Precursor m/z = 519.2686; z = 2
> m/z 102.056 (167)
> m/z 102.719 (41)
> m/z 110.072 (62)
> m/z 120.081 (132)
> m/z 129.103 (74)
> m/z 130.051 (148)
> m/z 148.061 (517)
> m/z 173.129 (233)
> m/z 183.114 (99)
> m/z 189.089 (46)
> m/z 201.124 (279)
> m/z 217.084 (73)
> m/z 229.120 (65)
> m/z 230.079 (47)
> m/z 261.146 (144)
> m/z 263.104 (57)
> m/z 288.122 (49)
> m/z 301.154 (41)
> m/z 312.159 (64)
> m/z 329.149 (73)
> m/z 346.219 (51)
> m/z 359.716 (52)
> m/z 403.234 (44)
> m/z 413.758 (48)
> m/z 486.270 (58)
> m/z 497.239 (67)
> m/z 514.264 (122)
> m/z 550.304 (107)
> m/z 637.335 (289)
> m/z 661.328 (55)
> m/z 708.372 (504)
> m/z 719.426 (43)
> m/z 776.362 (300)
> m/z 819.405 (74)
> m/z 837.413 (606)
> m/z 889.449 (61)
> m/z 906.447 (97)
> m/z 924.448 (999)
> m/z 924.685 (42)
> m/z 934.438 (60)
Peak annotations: [(403.234, "y(3)"), (550.304, "y(4)"), (637.335, "y(5)"), (708.372, "y(6)"), (837.413, "y(7)"), (924.448, "y(8)"), (201.124, "b(2)"), (906.447, "b(8)"), (229.120, "y(2)-H2O"), (819.405, "y(7)-H2O"), (183.114, "b(2)-H2O"), (312.159, "b(3)-H2O"), (173.129, "a(2)"), (189.089, "internal SE-CO"), (217.084, "internal SE"), (288.122, "internal SEA"), (102.056, "imm E"), (120.081, "imm F")]
First choice: ISEASFRDL (confidence 99%)
PTMs: none | Theoretical neutral mass: 1036.5189 Da | Cleavages seen: 7 of 8 | Termini: one end was not made by the enzyme

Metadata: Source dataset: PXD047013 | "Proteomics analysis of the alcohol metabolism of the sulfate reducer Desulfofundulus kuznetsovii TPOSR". Sample source (organism): Desulfofundulus sp. TPOSR. Experimental condition: strain: TPOSR (DSM 110707); genome: GCF_011393055.1; material: cells; treatment: methanol (20 mM) as electron donor; time: mid-exponential phase. Enzyme used for proteolysis: trypsin. Acquired on Orbitrap Exploris 480 with HCD.